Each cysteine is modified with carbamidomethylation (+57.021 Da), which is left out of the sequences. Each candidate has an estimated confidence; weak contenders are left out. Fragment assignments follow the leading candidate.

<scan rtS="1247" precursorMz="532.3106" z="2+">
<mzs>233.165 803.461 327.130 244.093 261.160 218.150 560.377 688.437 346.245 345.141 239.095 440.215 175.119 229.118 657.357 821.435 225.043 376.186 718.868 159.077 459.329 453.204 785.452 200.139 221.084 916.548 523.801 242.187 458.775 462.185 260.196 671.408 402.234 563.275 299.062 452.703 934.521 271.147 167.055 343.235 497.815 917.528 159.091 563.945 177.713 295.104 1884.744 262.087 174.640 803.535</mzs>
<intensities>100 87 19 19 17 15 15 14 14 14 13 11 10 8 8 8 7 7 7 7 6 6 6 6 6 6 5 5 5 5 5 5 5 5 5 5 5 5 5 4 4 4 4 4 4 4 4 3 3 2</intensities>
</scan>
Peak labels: 218.150 y(2) +AK, 346.245 y(3) +K, 459.329 y(4) +L, 560.377 y(5) +T, 688.437 y(6) +Q, 803.461 y(7) +D, 402.234 y(7)++, 916.548 y(8) +I, 458.775 y(8)++, 261.160 b(2) +FI, 376.186 b(3) +D, 200.139 y(2)-H2O, 671.408 y(6)-NH3, 785.452 y(7)-H2O, 233.165 a(2), 523.801 p-NH3++, 229.118 int ID, 242.187 int LK, 244.093 int DQ, 327.130 int DQT-H2O, 343.235 int TLK, 345.141 int DQT
Candidate sequences:
- FIDQTLKAK, almost certain, 99%
Mods: none
Molecular formula: C49H82N12O14
Calculated mass: 1062.6073 Da
Error: -0.7 ppm
Intensity explained: 71%
Neutral mass: 1062.607 Da

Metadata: The sample: material: plasma. Protease for the digest: trypsin. Fragmentation used: HCD.